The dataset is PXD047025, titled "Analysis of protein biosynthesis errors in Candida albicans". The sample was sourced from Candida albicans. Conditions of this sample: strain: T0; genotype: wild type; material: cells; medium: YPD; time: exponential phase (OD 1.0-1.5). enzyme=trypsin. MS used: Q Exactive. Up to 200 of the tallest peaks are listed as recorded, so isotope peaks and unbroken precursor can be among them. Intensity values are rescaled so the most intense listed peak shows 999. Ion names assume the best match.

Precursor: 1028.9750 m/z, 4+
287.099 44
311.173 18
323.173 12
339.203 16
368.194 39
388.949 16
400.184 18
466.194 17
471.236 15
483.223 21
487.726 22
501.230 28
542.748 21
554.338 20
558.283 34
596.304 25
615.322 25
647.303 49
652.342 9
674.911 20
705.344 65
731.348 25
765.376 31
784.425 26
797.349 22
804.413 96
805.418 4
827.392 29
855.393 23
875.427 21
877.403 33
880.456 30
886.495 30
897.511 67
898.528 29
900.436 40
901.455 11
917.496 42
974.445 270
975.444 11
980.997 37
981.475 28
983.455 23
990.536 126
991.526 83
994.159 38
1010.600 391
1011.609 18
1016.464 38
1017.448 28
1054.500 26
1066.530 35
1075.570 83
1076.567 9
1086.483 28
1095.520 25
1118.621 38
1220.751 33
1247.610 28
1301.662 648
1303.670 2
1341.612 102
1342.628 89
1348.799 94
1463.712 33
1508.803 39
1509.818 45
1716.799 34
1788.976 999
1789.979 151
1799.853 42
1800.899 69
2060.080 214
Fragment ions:
  647.303 y6
  877.403 y8 +TE
  974.445 y9 +P
  487.726 y9²⁺
  1341.612 y13
  287.099 b2 +(+57.02)-DN
  400.184 b3 +L
  501.230 b4 +T
  901.455 b7 +LWT
  1016.464 b8 +D
  542.748 y10-H2O²⁺
  483.223 b4-H2O
  596.304 b5-H2O
  975.444 y9 13C
Putative peptide: (+57.02)-DNLTLWTDLSEAPAATEEQQQSSQAPAAQPTEGKADQE
Chance of being right: 20%
Alternative assignments: D(+57.02)NLTLWTDLSEAPAATEEQQQSSQAPAAQPTEGKADQE, probability 15%
The fragments leave the site open.